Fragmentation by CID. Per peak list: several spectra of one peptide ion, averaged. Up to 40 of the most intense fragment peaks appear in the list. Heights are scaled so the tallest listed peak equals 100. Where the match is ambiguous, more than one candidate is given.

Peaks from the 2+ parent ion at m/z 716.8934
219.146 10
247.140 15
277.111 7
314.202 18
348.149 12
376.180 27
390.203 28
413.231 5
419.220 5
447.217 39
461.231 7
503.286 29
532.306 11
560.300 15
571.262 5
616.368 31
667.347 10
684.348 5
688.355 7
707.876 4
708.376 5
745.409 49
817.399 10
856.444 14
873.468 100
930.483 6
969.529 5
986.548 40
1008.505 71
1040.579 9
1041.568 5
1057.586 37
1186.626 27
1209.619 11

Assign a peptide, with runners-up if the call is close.
VFEAIQELLSQR (99%)

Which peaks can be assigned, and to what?
- 390.20: y3
- 503.29: y4
- 616.37: y5
- 745.41: y6
- 873.47: y7
- 986.55: y8
- 1057.59: y9
- 1186.63: y10
- 667.35: y11^2+
- 247.14: b2
- 376.18: b3
- 447.22: b4
- 560.30: b5
- 688.36: b6
- 817.40: b7
- 930.48: b8
- 856.44: y7-17
- 969.53: y8-17
- 219.15: a2
- 419.22: a4
- 532.31: a5
- 707.88: precursor-18^2+
- 708.38: precursor-17^2+
- 277.11: int. FE
- 314.20: int. LLS
- 348.15: int. FEA
- 461.23: int. FEAI